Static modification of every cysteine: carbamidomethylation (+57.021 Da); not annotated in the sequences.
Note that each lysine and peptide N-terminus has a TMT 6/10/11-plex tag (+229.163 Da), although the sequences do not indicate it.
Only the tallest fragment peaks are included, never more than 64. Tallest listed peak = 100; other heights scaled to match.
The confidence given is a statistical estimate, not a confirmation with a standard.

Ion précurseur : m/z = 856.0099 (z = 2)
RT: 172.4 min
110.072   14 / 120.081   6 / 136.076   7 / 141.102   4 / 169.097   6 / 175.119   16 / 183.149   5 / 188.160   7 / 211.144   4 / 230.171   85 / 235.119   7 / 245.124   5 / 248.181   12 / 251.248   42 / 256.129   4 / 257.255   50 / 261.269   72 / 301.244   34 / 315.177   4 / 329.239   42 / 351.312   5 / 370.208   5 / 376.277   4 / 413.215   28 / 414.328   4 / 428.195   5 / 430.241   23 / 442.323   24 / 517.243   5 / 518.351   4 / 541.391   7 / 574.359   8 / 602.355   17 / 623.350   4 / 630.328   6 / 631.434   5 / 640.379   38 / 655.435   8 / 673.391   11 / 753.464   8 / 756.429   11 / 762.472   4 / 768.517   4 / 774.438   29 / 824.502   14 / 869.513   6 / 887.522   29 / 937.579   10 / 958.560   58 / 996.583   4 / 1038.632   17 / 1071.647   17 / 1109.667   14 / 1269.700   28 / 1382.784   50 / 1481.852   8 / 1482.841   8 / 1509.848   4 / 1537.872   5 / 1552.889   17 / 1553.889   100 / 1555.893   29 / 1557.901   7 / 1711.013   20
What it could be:
1) VLCATLAIPIPASR (prob. 0.99)
Modified residues: only the fixed ones
Formula: C74[13C]4H136N19[15N]O20S
Precursor mass error: -0.7 ppm
Intensity explained: 59%
Backbone bonds with an ion: 10 of 13
Measured neutral mass: 1710.005 Da
Order not fixed by the main ion series: P9-I10, P11-S13
Labelled peaks:
110.072   14 = unassigned / 120.081   6 = unassigned / 136.076   7 = unassigned / 141.102   4 = PA-CO internal / 169.097   6 = PA internal / 175.119   16 = y1 / 183.149   5 = IP-CO internal / 188.160   7 = unassigned / 211.144   4 = IP internal / 230.171   85 = intact tag / 235.119   7 = unassigned / 245.124   5 = y2-NH3 / 248.181   12 = unassigned / 251.248   42 = unassigned / 256.129   4 = PAS internal / 257.255   50 = unassigned / 261.269   72 = unassigned / 301.244   34 = a1 / 315.177   4 = y3-H2O / 329.239   42 = b1 / 351.312   5 = unassigned / 370.208   5 = unassigned / 376.277   4 = unassigned / 413.215   28 = y4-NH3 / 414.328   4 = a2 / 428.195   5 = unassigned / 430.241   23 = y4 / 442.323   24 = b2 / 517.243   5 = unassigned / 518.351   4 = unassigned / 541.391   7 = unassigned / 574.359   8 = a3 / 602.355   17 = b3 / 623.350   4 = y6-NH3 / 630.328   6 = unassigned / 631.434   5 = unassigned / 640.379   38 = y6 / 655.435   8 = unassigned / 673.391   11 = b4 / 753.464   8 = y7 / 756.429   11 = b5-H2O / 762.472   4 = unassigned / 768.517   4 = unassigned / 774.438   29 = b5 / 824.502   14 = y8 / 869.513   6 = b6-H2O / 887.522   29 = b6 / 937.579   10 = y9 / 958.560   58 = b7 / 996.583   4 = unassigned / 1038.632   17 = y10 / 1071.647   17 = b8 / 1109.667   14 = y11 / 1269.700   28 = y12 / 1382.784   50 = y13 / 1481.852   8 = unassigned / 1482.841   8 = unassigned / 1509.848   4 = unassigned / 1537.872   5 = unassigned / 1552.889   17 = unassigned / 1553.889   100 = unassigned / 1555.893   29 = unassigned / 1557.901   7 = unassigned / 1711.013   20 = precursor

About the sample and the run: The analysed material came from Mytilus galloprovincialis. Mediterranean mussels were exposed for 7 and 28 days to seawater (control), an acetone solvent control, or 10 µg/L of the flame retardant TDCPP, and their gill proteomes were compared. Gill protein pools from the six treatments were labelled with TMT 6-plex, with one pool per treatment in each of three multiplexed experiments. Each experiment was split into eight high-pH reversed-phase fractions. Proteins were digested with trypsin. Instrument = LTQ Orbitrap Elite.